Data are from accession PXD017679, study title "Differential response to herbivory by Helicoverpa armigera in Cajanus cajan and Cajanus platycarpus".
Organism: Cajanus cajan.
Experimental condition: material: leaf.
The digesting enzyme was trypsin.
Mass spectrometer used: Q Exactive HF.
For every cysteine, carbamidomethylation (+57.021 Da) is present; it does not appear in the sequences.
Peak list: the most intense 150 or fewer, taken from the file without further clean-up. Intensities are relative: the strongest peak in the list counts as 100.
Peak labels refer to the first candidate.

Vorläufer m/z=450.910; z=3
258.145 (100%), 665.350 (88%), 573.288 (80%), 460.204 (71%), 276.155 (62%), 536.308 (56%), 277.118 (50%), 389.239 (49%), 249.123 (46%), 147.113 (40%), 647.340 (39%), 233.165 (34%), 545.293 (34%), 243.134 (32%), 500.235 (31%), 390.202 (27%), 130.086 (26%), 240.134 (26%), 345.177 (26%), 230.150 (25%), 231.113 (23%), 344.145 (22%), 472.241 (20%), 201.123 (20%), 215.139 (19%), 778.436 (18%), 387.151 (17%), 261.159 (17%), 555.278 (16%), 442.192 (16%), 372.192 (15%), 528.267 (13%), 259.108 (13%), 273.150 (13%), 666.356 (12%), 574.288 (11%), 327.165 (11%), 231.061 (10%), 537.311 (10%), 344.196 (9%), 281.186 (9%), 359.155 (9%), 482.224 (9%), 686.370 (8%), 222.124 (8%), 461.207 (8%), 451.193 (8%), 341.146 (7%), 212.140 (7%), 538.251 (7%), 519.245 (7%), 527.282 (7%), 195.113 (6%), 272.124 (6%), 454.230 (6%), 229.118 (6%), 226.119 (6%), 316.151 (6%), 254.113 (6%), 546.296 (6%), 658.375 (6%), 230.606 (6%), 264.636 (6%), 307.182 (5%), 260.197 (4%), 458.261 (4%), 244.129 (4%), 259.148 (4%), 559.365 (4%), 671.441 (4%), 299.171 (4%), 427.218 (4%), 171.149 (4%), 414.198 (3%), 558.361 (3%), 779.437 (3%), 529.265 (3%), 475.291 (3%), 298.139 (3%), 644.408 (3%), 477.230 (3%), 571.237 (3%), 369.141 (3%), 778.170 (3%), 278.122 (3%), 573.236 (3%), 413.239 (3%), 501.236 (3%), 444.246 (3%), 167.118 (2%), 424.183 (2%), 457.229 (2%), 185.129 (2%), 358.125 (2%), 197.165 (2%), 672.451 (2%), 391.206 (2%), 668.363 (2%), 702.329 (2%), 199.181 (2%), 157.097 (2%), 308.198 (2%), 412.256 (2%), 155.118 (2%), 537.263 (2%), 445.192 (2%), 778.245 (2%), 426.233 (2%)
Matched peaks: 130.086 y1-NH3+, 147.113 y1+, 201.123 DI-CO internal, 212.140 b2-H2O+, 215.139 IE-CO internal, 229.118 DI internal, 230.150 b2+, 230.606 b4++, 231.061 DD internal, 233.165 FI-CO internal, 243.134 IE internal, 244.129 KD internal, 249.123 EF-CO internal, 258.145 y2-H2O+, 259.108 EF-H2O internal, 259.148 y2-H2O+ 13C, 261.159 FI internal, 276.155 y2+, 277.118 EF internal, 278.122 EF internal 13C, 327.165 b3-H2O+, 344.145 DDI internal, 345.177 b3+, 359.155 KDD internal, 372.192 IEF-H2O internal, 389.239 y3+, 390.202 IEF internal, 391.206 IEF internal 13C, 442.192 b4-H2O+, 457.229 DDII internal, 460.204 b4+, 461.207 b4+ 13C, 472.241 KDDI internal, 519.245 EFIE internal, 536.308 y4+, 537.311 y4+ 13C, 545.293 a5+, 546.296 a5+ 13C, 555.278 b5-H2O+, 573.288 b5+, 574.288 b5+ 13C, 647.340 y5-H2O+, 658.375 a6+, 665.350 y5+, 666.356 y5+ 13C, 668.363 b6-H2O+, 686.370 b6+, 778.436 y6+, 779.437 y6+ 13C
Likeliest peptide: TKDDIIEFIEK - 0.99
Modifications: none
Molecular formula: C61H99N13O21
Calculated mass: 1349.7078 Da
Backbone bonds with an ion: 9 of 10
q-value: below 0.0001
Protein match: Protein disulfide-isomerase (KK1_003181, A0A151SQ13)
Location: 485-495
Species: Cajanus cajan
Observed mass: 1349.708 Da
Order taken from the database: T1-K2